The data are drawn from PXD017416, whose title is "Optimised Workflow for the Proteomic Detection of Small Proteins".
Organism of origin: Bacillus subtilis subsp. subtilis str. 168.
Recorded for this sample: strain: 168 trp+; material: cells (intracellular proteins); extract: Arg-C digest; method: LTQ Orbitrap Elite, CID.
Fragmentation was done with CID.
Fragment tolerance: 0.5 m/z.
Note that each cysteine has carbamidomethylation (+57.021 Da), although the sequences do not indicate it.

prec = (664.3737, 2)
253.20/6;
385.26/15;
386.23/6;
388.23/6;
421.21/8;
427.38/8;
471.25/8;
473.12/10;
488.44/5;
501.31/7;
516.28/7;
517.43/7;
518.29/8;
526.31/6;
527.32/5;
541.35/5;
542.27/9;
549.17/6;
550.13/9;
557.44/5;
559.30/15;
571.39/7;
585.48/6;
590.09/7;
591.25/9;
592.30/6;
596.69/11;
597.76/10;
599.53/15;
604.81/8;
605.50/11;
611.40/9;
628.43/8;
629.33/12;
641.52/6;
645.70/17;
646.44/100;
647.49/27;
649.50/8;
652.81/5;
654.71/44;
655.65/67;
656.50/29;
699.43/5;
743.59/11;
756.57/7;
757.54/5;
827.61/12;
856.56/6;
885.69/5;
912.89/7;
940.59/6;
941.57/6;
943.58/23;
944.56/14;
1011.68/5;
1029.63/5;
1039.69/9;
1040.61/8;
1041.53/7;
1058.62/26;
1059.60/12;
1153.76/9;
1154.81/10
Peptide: LRDSLNQLVNR, probability 0.99
Modified residues: none | Explained intensity: 35% | Bond coverage: 9 of 10 | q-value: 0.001 | Protein match: Surfactin synthase subunit 2 (srfAB, Q04747) | Residues: 2136-2146 | Taxon: Bacillus subtilis | Observed mass: 1326.733 Da | Residues the ladder does not order: L1-R2
Peak annotations: 388.23 y3, 501.31 y4, 629.33 y5, 743.59 y6, 856.56 y7, 943.58 y8, 1058.62 y9, 385.26 b3, 585.48 b5, 699.43 b6, 827.61 b7, 940.59 b8, 1039.69 b9, 1153.76 b10, 611.40 y5-H2O, 253.20 b2-NH3, 557.44 a5, 1011.68 a9, 655.65 precursor-H2O²⁺, 386.23 b3 iso1, 944.56 y8 iso1, 1059.60 y9 iso1